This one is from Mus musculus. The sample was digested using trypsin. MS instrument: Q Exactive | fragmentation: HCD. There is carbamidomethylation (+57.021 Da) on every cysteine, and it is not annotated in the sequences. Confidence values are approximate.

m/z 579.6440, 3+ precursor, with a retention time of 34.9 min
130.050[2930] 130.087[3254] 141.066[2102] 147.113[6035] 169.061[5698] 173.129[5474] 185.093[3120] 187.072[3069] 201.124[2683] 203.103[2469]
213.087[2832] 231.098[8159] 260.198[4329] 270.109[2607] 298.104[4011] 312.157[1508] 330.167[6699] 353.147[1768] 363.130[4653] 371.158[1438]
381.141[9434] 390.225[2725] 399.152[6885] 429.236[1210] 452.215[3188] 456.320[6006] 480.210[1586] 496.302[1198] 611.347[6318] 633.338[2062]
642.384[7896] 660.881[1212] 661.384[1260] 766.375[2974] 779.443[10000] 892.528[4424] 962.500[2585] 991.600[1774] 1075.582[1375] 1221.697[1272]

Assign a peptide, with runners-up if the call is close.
{"EGETVTEVIHGEPVIK": "high"}

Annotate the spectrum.
* 130.087 = y1-17
* 147.113 = y1
* 169.061 = b2-18
* 173.129 = internal TV-28
* 187.072 = b2
* 201.124 = internal TV
* 203.103 = internal ET-28
* 213.087 = internal ET-18
* 231.098 = internal ET
* 260.198 = y2
* 298.104 = b3-18
* 312.157 = internal ETV-18
* 330.167 = internal ETV
* 390.225 = y7^2+
* 399.152 = b4-18
* 429.236 = internal VTEV
* 456.320 = y4
* 496.302 = y9^2+
* 611.347 = y11^2+
* 642.384 = y6
* 660.881 = y12^2+
* 661.384 = y12^2+ 13C
* 779.443 = y7
* 892.528 = y8
* 991.600 = y9
* 1221.697 = y11

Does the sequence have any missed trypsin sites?
None.